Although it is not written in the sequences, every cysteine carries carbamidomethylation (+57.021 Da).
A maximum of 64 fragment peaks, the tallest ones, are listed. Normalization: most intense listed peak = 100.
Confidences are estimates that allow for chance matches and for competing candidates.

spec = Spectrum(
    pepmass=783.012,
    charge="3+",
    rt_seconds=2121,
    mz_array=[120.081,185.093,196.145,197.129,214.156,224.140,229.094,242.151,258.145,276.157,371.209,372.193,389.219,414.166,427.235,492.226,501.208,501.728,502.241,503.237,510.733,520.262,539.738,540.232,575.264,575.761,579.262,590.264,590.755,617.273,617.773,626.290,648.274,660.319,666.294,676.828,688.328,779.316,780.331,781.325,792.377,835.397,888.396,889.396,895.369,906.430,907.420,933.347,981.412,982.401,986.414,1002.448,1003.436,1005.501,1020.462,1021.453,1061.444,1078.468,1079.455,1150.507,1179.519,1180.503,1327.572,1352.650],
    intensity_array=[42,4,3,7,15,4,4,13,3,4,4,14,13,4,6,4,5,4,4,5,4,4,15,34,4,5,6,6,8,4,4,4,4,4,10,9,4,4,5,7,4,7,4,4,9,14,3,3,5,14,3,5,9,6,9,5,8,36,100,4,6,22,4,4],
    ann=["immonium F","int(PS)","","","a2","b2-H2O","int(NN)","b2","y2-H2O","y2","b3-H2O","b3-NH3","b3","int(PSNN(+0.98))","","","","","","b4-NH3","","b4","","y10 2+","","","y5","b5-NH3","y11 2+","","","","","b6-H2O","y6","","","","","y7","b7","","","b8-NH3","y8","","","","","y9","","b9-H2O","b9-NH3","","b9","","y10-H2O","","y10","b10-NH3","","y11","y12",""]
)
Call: QLFMSANNNFTPSNN(+0.98)SSSEEK
ID confidence: leaning
Lower-ranked matches: QLFMSANNNFTPSN(+0.98)NSSSEEK (doubtful)
The site of the modification is ambiguous.
Protein match: Cell growth regulator with RING finger domain protein 1 (CGRRF1, Q99675)
Location: 227-247
Protein's organism: Homo sapiens

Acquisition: The sample was obtained from Homo sapiens. Digestion of the proteins employed trypsin. The spectra were recorded with HCD fragmentation.